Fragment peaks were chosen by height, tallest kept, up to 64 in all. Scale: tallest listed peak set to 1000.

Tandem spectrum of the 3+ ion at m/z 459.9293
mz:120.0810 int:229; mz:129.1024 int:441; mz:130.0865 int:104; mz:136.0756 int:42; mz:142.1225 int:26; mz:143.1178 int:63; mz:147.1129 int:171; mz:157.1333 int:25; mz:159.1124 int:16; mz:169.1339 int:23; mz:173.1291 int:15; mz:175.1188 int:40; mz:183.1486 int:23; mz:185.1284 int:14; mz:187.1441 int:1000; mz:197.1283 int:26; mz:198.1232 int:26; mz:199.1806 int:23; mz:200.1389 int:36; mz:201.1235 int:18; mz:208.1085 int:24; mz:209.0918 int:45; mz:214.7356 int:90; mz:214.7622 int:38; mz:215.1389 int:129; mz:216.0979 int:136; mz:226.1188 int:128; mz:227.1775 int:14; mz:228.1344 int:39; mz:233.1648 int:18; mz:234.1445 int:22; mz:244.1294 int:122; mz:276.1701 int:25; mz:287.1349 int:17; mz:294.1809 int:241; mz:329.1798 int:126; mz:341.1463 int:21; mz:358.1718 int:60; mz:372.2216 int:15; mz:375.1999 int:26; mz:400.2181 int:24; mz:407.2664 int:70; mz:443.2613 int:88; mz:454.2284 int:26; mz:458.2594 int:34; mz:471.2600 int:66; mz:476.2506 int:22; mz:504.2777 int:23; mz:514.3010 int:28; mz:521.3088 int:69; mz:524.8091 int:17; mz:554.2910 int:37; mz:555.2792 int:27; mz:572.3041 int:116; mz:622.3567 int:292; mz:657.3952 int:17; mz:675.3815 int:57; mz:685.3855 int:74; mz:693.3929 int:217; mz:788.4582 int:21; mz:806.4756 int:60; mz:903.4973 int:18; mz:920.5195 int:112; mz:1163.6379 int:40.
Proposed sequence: TLDKNLATNLFK
Probability: 99%
Also possible: nothing close
Calculated monoisotopic mass: 1376.7664 Da
Precursor mass error: -0.2 ppm
Intensity explained: 82%
Cleavages seen: 10 of 11
Organism: Brachypodium distachyon
Stretches of unproven order: T1-L2
Matched peaks:
- 147.1129: y1 +K
- 294.1809: y2 +F
- 407.2664: y3 +L
- 521.3088: y4 +N
- 622.3567: y5 +T
- 693.3929: y6 +A
- 806.4756: y7 +L
- 920.5195: y8 +N
- 524.8091: y9++ +K
- 1163.6379: y10 +D
- 215.1389: b2 +TL
- 458.2594: b4 +DK
- 572.3041: b5 +N
- 685.3855: b6 +L
- 129.1024: y1-H2O
- 130.0865: y1-NH3
- 276.1701: y2-H2O
- 504.2777: y4-NH3
- 675.3815: y6-H2O
- 788.4582: y7-H2O
- 903.4973: y8-NH3
- 197.1283: b2-H2O
- 554.2910: b5-H2O
- 555.2792: b5-NH3
- 187.1441: a2
- 657.3952: a6
- 157.1333: int(LA-CO)
- 185.1284: int(LA)
- 200.1389: int(NL-CO)
- 216.0979: int(TN)
- 228.1344: int(NL)
- 244.1294: int(DK)
- 287.1349: int(ATN)
- 329.1798: int(TNL)
- 358.1718: int(DKN)
- 375.1999: int(NLF)
- 400.2181: int(NLAT)
- 476.2506: int(TNLF)
- 120.0810: imm(F)

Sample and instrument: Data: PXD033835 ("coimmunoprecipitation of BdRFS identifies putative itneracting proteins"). Taxon: Brachypodium distachyon. Sample details: material: leaf; health: healthy; extract: co-immunoprecipitation eluate, in-gel trypsin digest. The protease here was trypsin. The spectra were recorded on Q Exactive HF. Peaks come from MaxQuant's processed lists, in which most multiply charged fragments are given as 1+.